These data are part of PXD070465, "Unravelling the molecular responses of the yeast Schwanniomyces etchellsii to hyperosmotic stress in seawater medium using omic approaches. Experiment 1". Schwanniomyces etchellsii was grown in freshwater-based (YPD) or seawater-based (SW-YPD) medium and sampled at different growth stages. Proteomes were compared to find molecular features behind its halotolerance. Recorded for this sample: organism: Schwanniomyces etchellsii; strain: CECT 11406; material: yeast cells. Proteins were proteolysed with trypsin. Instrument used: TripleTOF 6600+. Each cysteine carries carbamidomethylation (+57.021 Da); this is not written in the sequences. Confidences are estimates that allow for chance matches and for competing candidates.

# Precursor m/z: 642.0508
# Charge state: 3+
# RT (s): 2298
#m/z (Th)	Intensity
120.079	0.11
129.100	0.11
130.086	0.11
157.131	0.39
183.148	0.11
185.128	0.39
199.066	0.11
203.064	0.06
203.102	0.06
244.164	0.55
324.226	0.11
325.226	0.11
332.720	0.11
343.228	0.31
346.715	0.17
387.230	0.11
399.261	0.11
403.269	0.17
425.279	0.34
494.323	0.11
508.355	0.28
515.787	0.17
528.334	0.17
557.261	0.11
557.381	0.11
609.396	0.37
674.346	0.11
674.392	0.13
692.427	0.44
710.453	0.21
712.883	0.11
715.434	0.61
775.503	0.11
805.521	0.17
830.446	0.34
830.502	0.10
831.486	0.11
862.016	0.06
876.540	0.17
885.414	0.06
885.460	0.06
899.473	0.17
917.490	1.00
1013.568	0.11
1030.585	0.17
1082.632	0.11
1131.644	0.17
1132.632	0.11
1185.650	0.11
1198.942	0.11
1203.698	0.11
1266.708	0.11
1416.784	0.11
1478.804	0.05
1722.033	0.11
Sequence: ALPILTLATLSDGTTIVPK 0.99
Calculated mass: 1923.1292 Da | Precursor mass error: +0.7 ppm | Matched intensity: 62% | Backbone bonds with an ion: 11 of 18 | Measured neutral mass: 1923.131 Da
Ions assigned: y2 (244.164), y3 (343.228), y7 (715.434), y8 (830.446), y9 (917.490), y10 (1030.585), y10^2+ (515.787), y11 (1131.644), y14 (1416.784), b2 (185.128), b5 (508.355), b6 (609.396), b13 (1266.708), y1-H2O (129.100), y1-NH3 (130.086), y9-H2O (899.473), y10-NH3 (1013.568), y12-NH3 (1185.650), y17-H2O (1722.033), b8-H2O (775.503), b9-H2O (876.540), a2 (157.131), internal-SD (203.064), internal-TT (203.102), internal-LPI (324.226), internal-LTLA (399.261)